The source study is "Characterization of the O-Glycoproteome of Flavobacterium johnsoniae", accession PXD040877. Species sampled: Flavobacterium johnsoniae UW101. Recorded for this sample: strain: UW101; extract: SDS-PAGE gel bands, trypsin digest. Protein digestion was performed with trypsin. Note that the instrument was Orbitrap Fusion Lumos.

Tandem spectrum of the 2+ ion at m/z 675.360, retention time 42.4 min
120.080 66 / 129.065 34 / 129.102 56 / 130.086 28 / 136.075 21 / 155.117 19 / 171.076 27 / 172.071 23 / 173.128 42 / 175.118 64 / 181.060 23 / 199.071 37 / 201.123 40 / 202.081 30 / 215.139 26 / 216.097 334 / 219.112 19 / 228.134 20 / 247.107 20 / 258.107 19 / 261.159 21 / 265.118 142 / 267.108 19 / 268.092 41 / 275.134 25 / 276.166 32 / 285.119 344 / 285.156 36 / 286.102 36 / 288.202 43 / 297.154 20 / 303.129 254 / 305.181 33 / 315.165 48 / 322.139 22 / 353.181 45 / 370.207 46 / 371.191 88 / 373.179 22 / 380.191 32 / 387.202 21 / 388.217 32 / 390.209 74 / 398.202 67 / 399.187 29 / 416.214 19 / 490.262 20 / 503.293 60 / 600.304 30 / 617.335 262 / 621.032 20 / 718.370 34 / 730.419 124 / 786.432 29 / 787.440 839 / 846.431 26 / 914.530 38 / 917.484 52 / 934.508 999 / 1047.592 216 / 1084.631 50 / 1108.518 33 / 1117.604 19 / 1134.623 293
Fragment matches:
m/z 120.080: F immonium
m/z 173.128: internal-SL-CO
m/z 175.118: y1
m/z 199.071: b2-NH3
m/z 201.123: internal-SL
m/z 202.081: internal-NS
m/z 216.097: b2
m/z 228.134: internal-IN
m/z 261.159: internal-LF
m/z 275.134: a3
m/z 276.166: y2
m/z 285.119: b3-H2O
m/z 285.156: internal-GIN
m/z 286.102: b3-NH3
m/z 297.154: internal-NSL-H2O
m/z 303.129: b3
m/z 315.165: internal-NSL
m/z 373.179: y3-NH3
m/z 388.217: a4
m/z 390.209: y3
m/z 398.202: b4-H2O
m/z 399.187: b4-NH3
m/z 416.214: b4
m/z 503.293: y4
m/z 600.304: y5-NH3
m/z 617.335: y5
m/z 730.419: y6
m/z 787.440: y7
m/z 917.484: y8-NH3
m/z 934.508: y8
m/z 1047.592: y9
m/z 1117.604: y10-NH3
m/z 1134.623: y10
Candidate: TNSLFGININTR
Probability: 99%
Mods: none
Calculated monoisotopic mass: 1348.7099 Da
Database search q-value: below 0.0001
Protein match: Hypothetical lipoprotein (Fjoh_1342, A5FK97)
Taxon: Flavobacterium johnsoniae
Neutral mass: 1348.705 Da
Residues the ladder does not order: T1-N2